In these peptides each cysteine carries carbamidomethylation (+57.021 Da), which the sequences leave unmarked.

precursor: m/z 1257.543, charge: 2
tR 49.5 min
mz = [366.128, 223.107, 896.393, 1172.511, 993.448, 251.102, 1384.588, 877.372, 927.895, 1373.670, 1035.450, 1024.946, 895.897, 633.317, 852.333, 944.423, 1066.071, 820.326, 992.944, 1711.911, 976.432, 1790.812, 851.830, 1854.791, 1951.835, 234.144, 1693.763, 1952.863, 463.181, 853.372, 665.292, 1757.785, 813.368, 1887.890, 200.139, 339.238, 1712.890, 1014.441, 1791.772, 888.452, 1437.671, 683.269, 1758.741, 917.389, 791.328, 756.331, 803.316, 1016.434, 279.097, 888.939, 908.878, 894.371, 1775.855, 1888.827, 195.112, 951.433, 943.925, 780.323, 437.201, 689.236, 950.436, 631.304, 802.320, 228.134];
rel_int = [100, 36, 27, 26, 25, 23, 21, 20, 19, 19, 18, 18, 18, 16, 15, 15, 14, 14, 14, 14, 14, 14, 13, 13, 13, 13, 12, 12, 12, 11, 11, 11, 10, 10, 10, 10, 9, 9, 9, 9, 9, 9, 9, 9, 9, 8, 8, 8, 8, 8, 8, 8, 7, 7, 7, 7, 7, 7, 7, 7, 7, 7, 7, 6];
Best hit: SYDVPPPPM(ox)EPDHPFY(ph)SNISK picked at isotope +1
Match confidence: 90%
Modified residues: oxidation on M9 and phosphorylation on Y16; Elemental formula: C111H158N25O38PS; Precursor neutral mass: 2513.071 Da (M+1 peak)
Assigned peaks: 223.107 a2; 234.144 y2; 251.102 b2; 366.128 b3; 665.292 int(PPPPM(ox)E); 683.269 int(PPM(ox)EPD); 689.236 int(PFY(ph)SN); 791.328 y6; 802.320 int(PFY(ph)SNI); 803.316 int(PFY(ph)SNI)+i; 927.895 y15²⁺; 944.423 y16-CH4SO²⁺; 976.432 y16²⁺; 992.944 y17-CH4SO²⁺; 993.448 y17-CH4SO²⁺+i; 1016.434 y17-NH3²⁺; 1024.946 y17²⁺; 1035.450 y8; 1172.511 y9; 1384.588 y11; 1854.791 y15; 1951.835 y16

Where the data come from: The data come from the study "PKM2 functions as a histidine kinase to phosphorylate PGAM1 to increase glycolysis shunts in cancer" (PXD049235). Sample: Homo sapiens. Protein cleavage by trypsin. Instrument used: Q Exactive HF. Fragmentation used: HCD.